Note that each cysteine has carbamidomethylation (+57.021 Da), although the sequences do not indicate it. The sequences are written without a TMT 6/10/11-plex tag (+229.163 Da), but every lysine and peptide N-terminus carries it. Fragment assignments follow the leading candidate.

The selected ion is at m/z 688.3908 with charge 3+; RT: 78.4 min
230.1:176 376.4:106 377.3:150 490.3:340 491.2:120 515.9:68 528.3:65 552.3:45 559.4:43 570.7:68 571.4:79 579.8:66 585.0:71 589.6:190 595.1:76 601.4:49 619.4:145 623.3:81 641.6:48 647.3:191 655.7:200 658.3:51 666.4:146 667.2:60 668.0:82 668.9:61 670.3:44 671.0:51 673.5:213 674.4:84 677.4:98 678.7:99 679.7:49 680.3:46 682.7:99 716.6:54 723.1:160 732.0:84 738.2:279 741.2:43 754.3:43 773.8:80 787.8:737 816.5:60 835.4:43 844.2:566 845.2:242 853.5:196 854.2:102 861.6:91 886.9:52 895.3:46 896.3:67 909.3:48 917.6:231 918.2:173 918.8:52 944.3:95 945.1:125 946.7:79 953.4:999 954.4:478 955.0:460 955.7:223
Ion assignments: 376.4 (y1) | 917.6 (y5) | 515.9 (y6++) | 559.4 (y7++) | 738.2 (y11++) | 844.2 (y13++) | 377.3 (b1) | 946.7 (b7) | 655.7 (b10++) | 571.4 (b3-H2O) | 490.3 (y2 or b2) | 623.3 (y9++ or y3-H2O) | 787.8 (y12++ or b12++) | 682.7 (precursor-H2O+++)
Peptide: FLVTQGASIYIENK and a sodium ion in place of a proton (+21.982 Da), position not fixed by the fragments
Probability: 0.90
From protein: 26S proteasome non-ATPase regulatory subunit 10 (Psmd10, Q9Z2X2); Neutral mass: 2062.151 Da

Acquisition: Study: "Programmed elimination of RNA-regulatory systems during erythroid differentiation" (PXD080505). Species listed for the study: Homo sapiens and Mus musculus. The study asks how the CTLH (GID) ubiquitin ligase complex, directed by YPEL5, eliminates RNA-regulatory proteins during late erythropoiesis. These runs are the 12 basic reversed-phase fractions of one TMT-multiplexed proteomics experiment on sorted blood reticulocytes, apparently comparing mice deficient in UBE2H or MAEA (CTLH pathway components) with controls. Experimental condition: material: sorted blood reticulocytes; method: TMT multiplexed, SPS-MS3 with FAIMS; fraction: BPRP fraction 07. Proteolytic enzyme: trypsin. Which fragmentation method? CID. Expect fragment mass errors of up to 0.5 m/z.